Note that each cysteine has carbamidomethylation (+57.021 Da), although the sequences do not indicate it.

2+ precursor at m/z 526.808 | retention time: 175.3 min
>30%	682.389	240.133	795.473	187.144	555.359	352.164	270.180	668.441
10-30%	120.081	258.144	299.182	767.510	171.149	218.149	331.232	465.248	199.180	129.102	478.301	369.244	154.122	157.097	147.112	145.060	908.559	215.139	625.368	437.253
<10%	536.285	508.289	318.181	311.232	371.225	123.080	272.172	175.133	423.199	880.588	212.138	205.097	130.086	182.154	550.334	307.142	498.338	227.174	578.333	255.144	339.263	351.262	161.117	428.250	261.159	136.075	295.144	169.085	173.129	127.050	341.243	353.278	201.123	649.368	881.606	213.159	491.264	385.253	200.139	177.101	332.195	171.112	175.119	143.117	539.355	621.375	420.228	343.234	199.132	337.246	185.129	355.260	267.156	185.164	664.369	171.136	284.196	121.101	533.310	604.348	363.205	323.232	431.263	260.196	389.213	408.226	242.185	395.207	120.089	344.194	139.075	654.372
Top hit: (+43.01)-TLLGFFLAK, probability 0.99
Formula: C52H81N11O12 | Matched intensity: 54% | Cleavages seen: 8 of 8 | Protein's organism: Homo sapiens | Neutral mass: 1051.601 Da | Residues whose order the peaks leave open: none
Interpreted peaks: 120.081 immonium F | 129.102 y1-H2O | 130.086 y1-NH3 | 143.117 int LG-CO | 145.060 b1 | 147.112 y1 | 171.112 int LG | 177.101 int GF-CO | 185.129 int LA | 199.180 int LL-CO | 200.139 y2-H2O | 201.123 y2-NH3 | 205.097 int GF | 218.149 y2 | 227.174 int LL | 240.133 b2-H2O | 258.144 b2 | 261.159 int FL | 284.196 int LLG | 295.144 int FF | 318.181 int LGF | 331.232 y3 | 332.195 int FLA | 343.234 a3 | 352.164 int GFF | 371.225 b3 | 408.226 int FFL | 428.250 b4 | 431.263 int LLGF | 465.248 int LGFF | 478.301 y4 | 625.368 y5 | 682.389 y6 | 795.473 y7 | 908.559 y8

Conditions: Organism(s): Homo sapiens. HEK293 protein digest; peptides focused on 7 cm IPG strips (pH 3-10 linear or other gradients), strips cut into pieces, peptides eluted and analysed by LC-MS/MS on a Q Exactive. Sample details: run type: fraction series; strain: HEK293; material: cells; dose: 1 mg peptide; fraction: 04. Proteins were proteolysed with trypsin. Fragmented using HCD.